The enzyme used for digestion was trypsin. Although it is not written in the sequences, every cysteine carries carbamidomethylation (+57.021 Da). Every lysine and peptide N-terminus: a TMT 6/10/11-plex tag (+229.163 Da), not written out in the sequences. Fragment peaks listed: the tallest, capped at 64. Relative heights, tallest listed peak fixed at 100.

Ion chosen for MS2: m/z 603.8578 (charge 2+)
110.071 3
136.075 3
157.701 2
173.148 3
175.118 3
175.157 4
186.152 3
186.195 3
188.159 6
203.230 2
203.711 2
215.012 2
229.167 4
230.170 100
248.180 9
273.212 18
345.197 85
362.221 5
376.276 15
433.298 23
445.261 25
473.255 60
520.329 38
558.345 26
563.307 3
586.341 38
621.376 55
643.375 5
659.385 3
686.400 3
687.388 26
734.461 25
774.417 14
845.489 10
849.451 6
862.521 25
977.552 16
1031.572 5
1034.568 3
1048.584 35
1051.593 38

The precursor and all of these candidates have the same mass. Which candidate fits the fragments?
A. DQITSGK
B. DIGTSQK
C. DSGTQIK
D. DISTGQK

A. Matched b and y ions: 11 for A, 3 for B, 3 for C and 3 for D.

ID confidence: 99%
Peak assignments: cleaved tag (230.170), b1+ (345.197), y1+ (376.276), y2+ (433.298), a2+ (445.261), b2+ (473.255), y3+ (520.329), a3+ (558.345), b3+ (586.341), y4+ (621.376), b4+ (687.388), y5+ (734.461), b5+ (774.417), y6-NH3+ (845.489), y6+ (862.521)